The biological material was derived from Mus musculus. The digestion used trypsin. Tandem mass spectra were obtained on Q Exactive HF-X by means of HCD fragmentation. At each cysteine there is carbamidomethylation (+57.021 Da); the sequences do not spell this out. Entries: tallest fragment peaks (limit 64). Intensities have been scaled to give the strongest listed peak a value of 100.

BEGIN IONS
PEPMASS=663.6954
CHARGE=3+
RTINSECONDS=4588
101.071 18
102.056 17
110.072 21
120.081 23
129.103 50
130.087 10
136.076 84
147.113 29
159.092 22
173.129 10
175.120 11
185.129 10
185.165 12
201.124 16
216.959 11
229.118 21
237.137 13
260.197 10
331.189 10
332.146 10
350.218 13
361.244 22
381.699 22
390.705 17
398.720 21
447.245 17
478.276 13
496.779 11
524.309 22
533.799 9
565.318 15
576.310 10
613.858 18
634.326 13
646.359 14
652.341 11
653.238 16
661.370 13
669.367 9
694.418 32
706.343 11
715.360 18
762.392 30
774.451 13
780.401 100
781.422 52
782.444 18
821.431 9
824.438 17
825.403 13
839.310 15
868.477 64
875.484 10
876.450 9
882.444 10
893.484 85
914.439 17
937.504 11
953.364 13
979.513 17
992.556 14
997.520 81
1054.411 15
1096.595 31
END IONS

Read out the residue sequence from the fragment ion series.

Precursor m/z 663.6954, charge 3+, neutral mass 1988.064 Da.

Starting from water plus a proton (19.018), the y series reads from the C-terminus:
y1 147.113: +128.095 = K
y2 260.197: +113.084 = L/I
y3 361.244: +101.047 = T
y4 524.309: +163.065 = Y
y6 694.418: +170.109 = a gap that fits A + V, or G + L/I (order open)
y8 868.477: +174.059 = perhaps S + S
y9 997.520: +129.043 = E
y10 1096.595: +99.075 = V
Spacing between the final y ion and MH+: 892.48 = a gap (residues unknown)

Stepping through the b ions from the N-terminus, beginning from a proton (1.007):
b2 237.137: +236.130 = a gap that fits H + V (order open)
b3 350.218: +113.081 = L/I
b4 478.276: +128.058 = Q
b6 652.341: +174.065 = perhaps S + S
b7 780.401: +128.060 = Q
b8 893.484: +113.083 = L/I
b9 992.556: +99.072 = V

These singly charged ions give only part of the sequence: <236.130>LQ<174.065>QLVE<174.059><170.109>YTLK. I and L are not distinguished.

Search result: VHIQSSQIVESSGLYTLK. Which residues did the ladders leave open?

236.130 Da is VH, whose residues add up to 236.127.
174.065 Da is SS, whose residues add up to 174.064.
174.059 Da is SS, whose residues add up to 174.064.
170.109 Da is GL, whose residues add up to 170.106.
Whole peptide: calculated 1988.058 Da, measured 1988.064.

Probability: 99%
Marked peaks: {"b7": 780.401, "b8": 893.484, "imm(Y)": 136.076, "y9": 997.520, "y8": 868.477, "y1-H2O": 129.103, "y6": 694.418, "y10": 1096.595, "b7-H2O": 762.392, "y1": 147.113, "b7-H2O^2": 381.699, "y4": 524.309, "y3": 361.244, "int. VE": 229.118, "imm(H)": 110.072, "imm(Q)": 101.071, "b7^2": 390.705, "b8^2": 447.245, "y9-H2O": 979.513, "imm(E)": 102.056, "int. VE-CO": 201.124, "b9": 992.556, "b3": 350.218, "b2": 237.137, "b6-H2O": 634.326, "b4": 478.276, "b6": 652.341, "b9^2": 496.779, "y2": 260.197, "y1-NH3": 130.087, "b8-NH3": 876.450, "y12^2": 669.367}